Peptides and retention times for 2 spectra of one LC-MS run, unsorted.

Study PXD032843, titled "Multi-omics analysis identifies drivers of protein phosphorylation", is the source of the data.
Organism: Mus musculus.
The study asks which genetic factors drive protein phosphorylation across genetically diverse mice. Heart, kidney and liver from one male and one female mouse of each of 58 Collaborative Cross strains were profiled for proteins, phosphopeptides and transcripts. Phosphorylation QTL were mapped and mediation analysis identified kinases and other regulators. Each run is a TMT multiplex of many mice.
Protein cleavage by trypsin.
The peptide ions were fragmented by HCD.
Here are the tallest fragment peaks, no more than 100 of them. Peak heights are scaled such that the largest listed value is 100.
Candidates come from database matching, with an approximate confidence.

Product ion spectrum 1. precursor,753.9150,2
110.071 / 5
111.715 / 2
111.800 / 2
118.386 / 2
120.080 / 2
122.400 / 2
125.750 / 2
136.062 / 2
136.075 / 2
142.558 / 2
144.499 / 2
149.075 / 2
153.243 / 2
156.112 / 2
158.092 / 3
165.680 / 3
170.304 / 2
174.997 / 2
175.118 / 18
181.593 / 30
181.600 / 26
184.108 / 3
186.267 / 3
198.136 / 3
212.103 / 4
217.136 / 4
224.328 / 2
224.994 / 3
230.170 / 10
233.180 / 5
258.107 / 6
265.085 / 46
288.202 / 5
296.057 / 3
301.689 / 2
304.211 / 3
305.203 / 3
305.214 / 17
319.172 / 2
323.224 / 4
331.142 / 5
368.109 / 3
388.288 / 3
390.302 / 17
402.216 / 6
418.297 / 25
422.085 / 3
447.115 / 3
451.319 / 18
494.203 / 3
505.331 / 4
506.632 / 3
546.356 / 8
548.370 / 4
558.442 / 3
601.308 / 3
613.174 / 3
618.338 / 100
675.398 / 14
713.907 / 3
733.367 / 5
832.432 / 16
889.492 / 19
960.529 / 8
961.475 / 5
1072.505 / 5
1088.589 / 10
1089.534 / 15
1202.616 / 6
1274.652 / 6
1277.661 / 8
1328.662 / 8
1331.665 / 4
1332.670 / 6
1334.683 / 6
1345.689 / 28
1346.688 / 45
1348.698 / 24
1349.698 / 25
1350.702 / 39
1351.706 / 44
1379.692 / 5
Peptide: (tmtpro)-IQEVDAQMLR - 99%
Labelled peaks: y5 (618.34), b1 (418.30), b5 (889.49), y1 (175.12), tag ion (305.21), a1 (390.30), y7 (832.43), y9 (1089.53), b3 (675.40), b7 (1088.59), b6 (960.53), b2 (546.36), y3-NH3 (402.22), y6 (733.37), y8 (961.48), internal AQM (331.14), y2 (288.20), y9-NH3 (1072.51), y1-NH3 (158.09), y5-NH3 (601.31)
Elution time: 70.7 minutes

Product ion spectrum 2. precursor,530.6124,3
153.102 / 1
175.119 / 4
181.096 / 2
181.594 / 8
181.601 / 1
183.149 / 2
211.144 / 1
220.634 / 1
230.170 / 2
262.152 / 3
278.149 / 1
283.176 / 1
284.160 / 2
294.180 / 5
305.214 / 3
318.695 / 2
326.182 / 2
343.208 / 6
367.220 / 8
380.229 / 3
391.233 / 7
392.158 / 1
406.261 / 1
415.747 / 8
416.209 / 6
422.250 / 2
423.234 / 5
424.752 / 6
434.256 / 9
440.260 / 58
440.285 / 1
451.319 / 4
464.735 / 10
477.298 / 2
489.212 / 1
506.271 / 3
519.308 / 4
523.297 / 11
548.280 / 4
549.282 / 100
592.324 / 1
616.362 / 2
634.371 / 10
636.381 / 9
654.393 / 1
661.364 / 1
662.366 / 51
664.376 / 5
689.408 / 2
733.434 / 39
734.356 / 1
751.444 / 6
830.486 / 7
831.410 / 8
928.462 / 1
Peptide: (tmtpro)-EDLPPLT(ph)PPAR - 99%
Labelled peaks: b2 (549.28), y4 (440.26), b3 (662.37), y7-H3PO4 (733.43), y5-H3PO4 (523.30), a3 (634.37), y8++ (464.74), y6-H3PO4 (636.38), b1 (434.26), y7 (831.41), y8-H3PO4++ (415.75), y7-H3PO4++ (367.22), y8-H3PO4 (830.49), y7++ (416.21), y3 (343.21), y4-NH3 (423.23), y1 (175.12), tag ion (305.21), y5-H3PO4++ (262.15), y6-H3PO4++ (318.70), internal LP-CO (183.15), y3-NH3 (326.18), y4-H2O (422.25), internal LP (211.14), y4++ (220.63), a1 (406.26), y6 (734.36), internal PLT(ph) (392.16), y8 (928.46), internal PPLT(ph) (489.21)
Elution time: 68.9 minutes